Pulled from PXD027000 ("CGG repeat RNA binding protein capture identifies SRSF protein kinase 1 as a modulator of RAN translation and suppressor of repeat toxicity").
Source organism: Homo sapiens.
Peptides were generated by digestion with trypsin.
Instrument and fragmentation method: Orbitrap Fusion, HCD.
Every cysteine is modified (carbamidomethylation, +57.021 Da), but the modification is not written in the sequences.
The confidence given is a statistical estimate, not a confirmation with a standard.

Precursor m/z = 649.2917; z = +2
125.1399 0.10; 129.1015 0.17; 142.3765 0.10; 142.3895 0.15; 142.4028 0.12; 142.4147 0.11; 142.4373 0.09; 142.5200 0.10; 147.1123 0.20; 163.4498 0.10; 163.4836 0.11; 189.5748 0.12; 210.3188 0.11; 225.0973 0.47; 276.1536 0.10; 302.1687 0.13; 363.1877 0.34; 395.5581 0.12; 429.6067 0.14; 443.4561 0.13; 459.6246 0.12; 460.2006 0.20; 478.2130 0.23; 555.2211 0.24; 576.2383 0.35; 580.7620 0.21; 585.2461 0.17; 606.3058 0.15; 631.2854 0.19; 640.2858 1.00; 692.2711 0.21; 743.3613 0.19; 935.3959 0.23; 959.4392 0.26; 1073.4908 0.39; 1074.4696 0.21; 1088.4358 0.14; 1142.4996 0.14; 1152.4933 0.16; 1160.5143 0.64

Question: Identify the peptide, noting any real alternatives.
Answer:
1) HSNSEHKDSEK - firm, 99%

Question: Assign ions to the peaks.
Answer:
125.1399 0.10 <?>; 129.1015 0.17 <y1-H2O>; 142.3765 0.10 <?>; 142.3895 0.15 <?>; 142.4028 0.12 <?>; 142.4147 0.11 <?>; 142.4373 0.09 <?>; 142.5200 0.10 <?>; 147.1123 0.20 <y1>; 163.4498 0.10 <?>; 163.4836 0.11 <?>; 189.5748 0.12 <?>; 210.3188 0.11 <?>; 225.0973 0.47 <b2>; 276.1536 0.10 <y2>; 302.1687 0.13 <?>; 363.1877 0.34 <y3>; 395.5581 0.12 <?>; 429.6067 0.14 <?>; 443.4561 0.13 <?>; 459.6246 0.12 <?>; 460.2006 0.20 <y4-H2O>; 478.2130 0.23 <y4>; 555.2211 0.24 <b5>; 576.2383 0.35 <b10(2+)>; 580.7620 0.21 <y10(2+)>; 585.2461 0.17 <?>; 606.3058 0.15 <y5>; 631.2854 0.19 <?>; 640.2858 1.00 <parent-H2O(2+)>; 692.2711 0.21 <b6>; 743.3613 0.19 <y6>; 935.3959 0.23 <b8>; 959.4392 0.26 <y8>; 1073.4908 0.39 <y9>; 1074.4696 0.21 <?>; 1088.4358 0.14 <?>; 1142.4996 0.14 <y10-H2O>; 1152.4933 0.16 <?>; 1160.5143 0.64 <y10>